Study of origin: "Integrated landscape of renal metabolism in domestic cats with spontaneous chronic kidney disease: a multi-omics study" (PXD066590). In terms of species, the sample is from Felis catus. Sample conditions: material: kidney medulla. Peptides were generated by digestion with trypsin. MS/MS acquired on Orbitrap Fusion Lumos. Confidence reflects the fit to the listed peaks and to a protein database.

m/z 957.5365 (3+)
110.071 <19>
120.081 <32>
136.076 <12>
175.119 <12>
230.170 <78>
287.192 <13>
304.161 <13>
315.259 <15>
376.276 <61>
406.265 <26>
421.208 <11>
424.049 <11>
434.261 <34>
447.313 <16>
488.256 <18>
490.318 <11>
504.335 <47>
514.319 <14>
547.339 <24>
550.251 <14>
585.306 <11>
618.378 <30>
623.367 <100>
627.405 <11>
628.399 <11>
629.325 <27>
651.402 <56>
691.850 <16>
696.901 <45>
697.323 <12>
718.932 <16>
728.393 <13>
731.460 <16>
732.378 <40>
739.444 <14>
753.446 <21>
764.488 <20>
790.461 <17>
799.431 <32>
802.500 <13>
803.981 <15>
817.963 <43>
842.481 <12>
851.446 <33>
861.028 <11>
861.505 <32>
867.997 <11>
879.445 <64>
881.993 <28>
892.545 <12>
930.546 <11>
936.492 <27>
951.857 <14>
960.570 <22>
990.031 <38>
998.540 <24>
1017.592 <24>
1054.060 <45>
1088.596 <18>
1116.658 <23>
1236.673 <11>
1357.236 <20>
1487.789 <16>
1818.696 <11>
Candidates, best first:
  (tmt)-GINIYAVGVGEANPLELEAIAGNK(tmt) (confidence 99%)
Mods: a TMT 6/10/11-plex tag on the N-terminus and a TMT 6/10/11-plex tag on K24
Chemical formula: C123[13C]8H214N30[15N]2O39
Calculated mass: 2869.5955 Da
Precursor error: -2.7 ppm
Bond coverage: 15 of 23
Neutral mass: 2869.588 Da
Residues whose order the peaks leave open: I2-N3, G10-N13, P14-E18
Matched peaks: 136.076 = Imm-Y | 230.170 = tag ion | 287.192 = b1 | 376.276 = y1 | 490.318 = y2 | 514.319 = b3 | 547.339 = y3 | 618.378 = y4 | 627.405 = b4 | 731.460 = y5 | 790.461 = b5 | 802.500 = y6 | 861.505 = b6 | 951.857 = precursor-17(3+) | 960.570 = b7 | 1017.592 = b8 | 1116.658 = b9 | 1487.789 = b13
Likely also present: (tmt)-GFPIK(tmt)EDFLEQSEQLFGAK(tmt)/3 at m/z 957.54, with 434.261 = b2 | 447.313 = y2 | 504.335 = y3 | 651.402 = y4 | 764.488 = y5 | 892.545 = y6 | 1236.673 = y9